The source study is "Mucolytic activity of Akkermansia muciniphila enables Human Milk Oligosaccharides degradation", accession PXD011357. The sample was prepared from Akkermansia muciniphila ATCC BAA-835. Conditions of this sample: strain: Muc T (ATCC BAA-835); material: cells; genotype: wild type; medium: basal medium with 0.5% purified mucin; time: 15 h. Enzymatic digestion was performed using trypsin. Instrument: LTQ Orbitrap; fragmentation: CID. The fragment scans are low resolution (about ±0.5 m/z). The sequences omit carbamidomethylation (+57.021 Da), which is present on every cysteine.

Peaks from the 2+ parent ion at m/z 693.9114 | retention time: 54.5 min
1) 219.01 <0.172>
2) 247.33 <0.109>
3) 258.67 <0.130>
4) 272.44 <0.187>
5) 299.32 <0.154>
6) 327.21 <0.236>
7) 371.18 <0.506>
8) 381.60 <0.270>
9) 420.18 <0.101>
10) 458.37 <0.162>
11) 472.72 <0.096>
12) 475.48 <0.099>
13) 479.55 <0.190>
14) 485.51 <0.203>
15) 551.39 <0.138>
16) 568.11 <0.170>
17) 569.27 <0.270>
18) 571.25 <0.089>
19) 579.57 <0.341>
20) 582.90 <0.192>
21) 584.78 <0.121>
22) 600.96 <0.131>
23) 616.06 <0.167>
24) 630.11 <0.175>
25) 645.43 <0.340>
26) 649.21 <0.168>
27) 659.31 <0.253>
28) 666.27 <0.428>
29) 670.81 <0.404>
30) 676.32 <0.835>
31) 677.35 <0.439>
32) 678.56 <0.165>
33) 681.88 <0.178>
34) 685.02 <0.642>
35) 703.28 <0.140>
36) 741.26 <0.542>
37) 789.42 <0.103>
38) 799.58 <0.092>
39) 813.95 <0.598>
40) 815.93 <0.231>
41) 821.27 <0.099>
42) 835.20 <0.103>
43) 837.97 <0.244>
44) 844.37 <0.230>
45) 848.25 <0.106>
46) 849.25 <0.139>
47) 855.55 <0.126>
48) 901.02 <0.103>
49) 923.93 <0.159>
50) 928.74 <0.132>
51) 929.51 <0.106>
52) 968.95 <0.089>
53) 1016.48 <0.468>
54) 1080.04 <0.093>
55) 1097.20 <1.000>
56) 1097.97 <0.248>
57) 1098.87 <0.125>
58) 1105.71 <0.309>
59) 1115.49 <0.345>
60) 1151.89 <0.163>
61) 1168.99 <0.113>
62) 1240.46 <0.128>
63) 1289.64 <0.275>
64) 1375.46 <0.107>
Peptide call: AFSLLNGLLSVPR
P(correct): 99%
Modified residues: none; Calculated mass: 1385.8031 Da; Precursor error: +3.7 ppm; Intensity explained: 22%; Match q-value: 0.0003; Protein: ABC transporter permease (Amuc_0182, B2ULY2); Taxon: Akkermansia muciniphila; Precursor neutral mass: 1385.808 Da
What each peak is: y3 = 371.18, y4 = 458.37, y5 = 571.25, y7 = 741.26, y8 = 855.55, y11²⁺ = 584.78, b2 = 219.01, b7 = 703.28, b10 = 1016.48, b11 = 1115.49, parent-H2O²⁺ = 685.02